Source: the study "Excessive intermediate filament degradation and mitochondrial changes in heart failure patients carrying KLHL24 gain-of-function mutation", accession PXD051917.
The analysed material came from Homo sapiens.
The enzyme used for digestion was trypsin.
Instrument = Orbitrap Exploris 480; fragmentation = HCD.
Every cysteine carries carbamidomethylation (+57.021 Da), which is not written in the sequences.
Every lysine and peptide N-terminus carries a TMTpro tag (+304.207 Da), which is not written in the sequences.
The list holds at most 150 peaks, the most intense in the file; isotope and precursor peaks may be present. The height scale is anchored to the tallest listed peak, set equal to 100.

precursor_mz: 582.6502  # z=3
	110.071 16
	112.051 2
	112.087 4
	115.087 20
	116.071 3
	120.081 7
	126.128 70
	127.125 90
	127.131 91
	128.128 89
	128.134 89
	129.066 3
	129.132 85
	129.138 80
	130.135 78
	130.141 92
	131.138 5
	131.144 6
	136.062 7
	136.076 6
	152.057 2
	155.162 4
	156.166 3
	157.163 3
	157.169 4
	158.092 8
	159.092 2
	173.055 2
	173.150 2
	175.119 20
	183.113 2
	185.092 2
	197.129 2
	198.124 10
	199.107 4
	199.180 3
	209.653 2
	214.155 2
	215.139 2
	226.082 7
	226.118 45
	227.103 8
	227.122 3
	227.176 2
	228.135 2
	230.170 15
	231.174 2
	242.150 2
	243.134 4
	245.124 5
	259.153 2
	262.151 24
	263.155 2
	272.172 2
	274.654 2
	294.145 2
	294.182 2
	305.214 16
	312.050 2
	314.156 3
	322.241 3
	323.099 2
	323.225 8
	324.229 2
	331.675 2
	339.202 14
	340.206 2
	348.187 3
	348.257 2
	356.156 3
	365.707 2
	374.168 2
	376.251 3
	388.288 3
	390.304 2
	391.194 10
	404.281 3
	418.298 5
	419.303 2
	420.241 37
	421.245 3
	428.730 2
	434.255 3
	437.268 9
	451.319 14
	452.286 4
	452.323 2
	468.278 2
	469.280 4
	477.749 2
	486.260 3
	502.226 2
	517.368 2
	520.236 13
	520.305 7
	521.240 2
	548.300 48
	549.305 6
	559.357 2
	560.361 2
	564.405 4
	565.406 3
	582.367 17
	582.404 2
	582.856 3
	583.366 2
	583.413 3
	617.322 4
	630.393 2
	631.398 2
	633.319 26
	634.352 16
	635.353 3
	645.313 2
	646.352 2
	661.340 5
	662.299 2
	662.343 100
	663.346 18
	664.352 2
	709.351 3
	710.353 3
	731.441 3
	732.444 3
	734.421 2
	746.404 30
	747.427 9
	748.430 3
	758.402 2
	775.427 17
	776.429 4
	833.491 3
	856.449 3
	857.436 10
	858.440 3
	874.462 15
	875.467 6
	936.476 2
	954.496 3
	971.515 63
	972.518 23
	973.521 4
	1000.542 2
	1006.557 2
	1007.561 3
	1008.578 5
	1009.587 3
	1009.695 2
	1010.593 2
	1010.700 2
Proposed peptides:
- DQNLPQILEESR: high
PTMs: only the fixed ones; Chemical formula: C68[13C]7H125N19[15N]2O26; Error: +0.4 ppm; Backbone bonds with an ion: 11 of 11; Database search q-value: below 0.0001; Source protein: Contactin-associated protein 1 (CNTNAP1, P78357); Species: Homo sapiens; Order not shown by the fragments: none
Interpreted peaks: b3 = 662.343 | reporter = 130.141 | reporter = 127.131 | reporter = 127.125 | reporter = 128.134 | reporter = 128.128 | reporter = 129.132 | reporter = 129.138 | reporter = 130.135 | reporter = 126.128 | y8 = 971.515 | b2 = 548.300 | internal PQ = 226.118 | b1 = 420.241 | y6 = 746.404 | y5 = 633.319 | y2 = 262.151 | y8 isotope = 972.518 | y1 = 175.119 | b3 isotope = 663.346 | b4 = 775.427 | a3 = 634.352 | cleaved tag = 305.214 | y7 = 874.462 | internal LPQ = 339.202 | y4 = 520.236 | internal PQ-CO = 198.124 | y7-NH3 = 857.436 | y3 = 391.194 | a4 = 747.427 | y1-NH3 = 158.092 | a2 = 520.305 | b2 isotope = 549.305 | y7 isotope = 875.467 | reporter = 131.144 | y2-NH3 = 245.124 | reporter = 131.138 | internal LE = 243.134 | imm(R-NH3) = 112.087 | y8 2nd isotope = 973.521 | internal LPQI = 452.286 | b4 isotope = 776.429 | y7-NH3 isotope = 858.440 | a3 isotope = 635.353 | y7-H2O = 856.449 | y8-NH3 = 954.496 | y8++ = 486.260 | b1 isotope = 421.245 | a4 isotope = 748.430 | internal PQ isotope = 227.122 | internal IL-CO = 199.180 | internal QI-CO = 214.155 | b3-NH3 = 645.313 | internal IL = 227.176 | internal LE-CO = 215.139 | b6 = 1000.542 | y3-NH3 = 374.168 | internal NL = 228.135 | b3 2nd isotope = 664.352 | y4-H2O = 502.226 | y8-NH3++ = 477.749 | y7-H2O++ = 428.730 | internal QI = 242.150 | y2 isotope = 263.155 | internal LPQ isotope = 340.206 | b4-NH3 = 758.402 | y4 isotope = 521.240